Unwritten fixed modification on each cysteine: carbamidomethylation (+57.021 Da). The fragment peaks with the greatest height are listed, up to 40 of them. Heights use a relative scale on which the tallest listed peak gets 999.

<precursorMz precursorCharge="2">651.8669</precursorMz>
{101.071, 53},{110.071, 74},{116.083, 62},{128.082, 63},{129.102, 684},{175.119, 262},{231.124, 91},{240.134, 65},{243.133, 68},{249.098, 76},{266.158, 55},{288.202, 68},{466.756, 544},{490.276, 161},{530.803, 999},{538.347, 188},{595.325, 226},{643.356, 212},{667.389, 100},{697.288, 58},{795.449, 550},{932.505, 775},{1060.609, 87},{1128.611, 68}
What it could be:
- IQ[Deamidated]KHQEHILR - 0.99
Explained intensity: 79%
Bonds covered: 8 of 9
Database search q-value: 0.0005
Protein's organism: Homo sapiens
Residues whose order the peaks leave open: H7-I8
Ion assignments:
{101.071, 53} (Q immonium),{110.071, 74} (H immonium),{116.083, 62} (?),{128.082, 63} (?),{129.102, 684} (?),{175.119, 262} (y1),{231.124, 91} (?),{240.134, 65} (?),{243.133, 68} (b2),{249.098, 76} (?),{266.158, 55} (?),{288.202, 68} (y2),{466.756, 544} (y7^2+),{490.276, 161} (b4-H2O),{530.803, 999} (y8^2+),{538.347, 188} (y4),{595.325, 226} (y9^2+),{643.356, 212} (precursor-NH3^2+),{667.389, 100} (y5),{697.288, 58} (?),{795.449, 550} (y6),{932.505, 775} (y7),{1060.609, 87} (y8),{1128.611, 68} (b9)

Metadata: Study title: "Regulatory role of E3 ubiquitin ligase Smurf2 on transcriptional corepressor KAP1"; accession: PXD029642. organism=Homo sapiens. Recorded for this sample: strain: HEK293T; material: cells; genotype: FLAG-KAP1 overexpression. Digestion protease: trypsin. Recorded with HCD fragmentation (instrument: Q Exactive).